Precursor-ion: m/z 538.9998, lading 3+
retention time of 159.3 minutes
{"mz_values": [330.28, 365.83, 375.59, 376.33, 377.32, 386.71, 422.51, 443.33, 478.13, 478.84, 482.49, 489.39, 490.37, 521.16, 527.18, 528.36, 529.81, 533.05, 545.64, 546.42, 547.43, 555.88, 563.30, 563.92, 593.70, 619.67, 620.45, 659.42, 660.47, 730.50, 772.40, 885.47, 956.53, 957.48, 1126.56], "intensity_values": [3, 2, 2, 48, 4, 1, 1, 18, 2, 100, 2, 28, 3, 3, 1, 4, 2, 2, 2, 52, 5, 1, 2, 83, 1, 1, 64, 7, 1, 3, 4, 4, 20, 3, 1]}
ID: (+229.16)-AEDNLLALGLK(+229.16)
Reliability: firm
PTMs: a TMT 6/10/11-plex tag on the N-terminus and a TMT 6/10/11-plex tag on K11
Backbone bonds with an ion: 6 of 10
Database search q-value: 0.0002
Observed mass: 1613.978 Da
Marked peaks: [(365.83, "y_5++"), (376.33, "y_1"), (377.32, "y_1 iso1"), (443.33, "b_6++"), (478.84, "y_7++ or b_7++"), (489.39, "y_2"), (490.37, "y_2 iso1"), (528.36, "y_3-H2O"), (533.05, "p-H2O+++"), (546.42, "y_3"), (547.43, "y_3 iso1"), (563.92, "b_9++"), (620.45, "b_10++"), (730.50, "y_5"), (772.40, "b_5"), (885.47, "b_6"), (956.53, "b_7"), (957.48, "b_7 iso1"), (1126.56, "b_9")]

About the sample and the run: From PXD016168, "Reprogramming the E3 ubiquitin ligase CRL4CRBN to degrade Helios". Sample species: Homo sapiens. Proteins were digested with trypsin. The fragmentation method was CID, and the measurements were made on Orbitrap Fusion Lumos. Fragment tolerance: 0.5 m/z.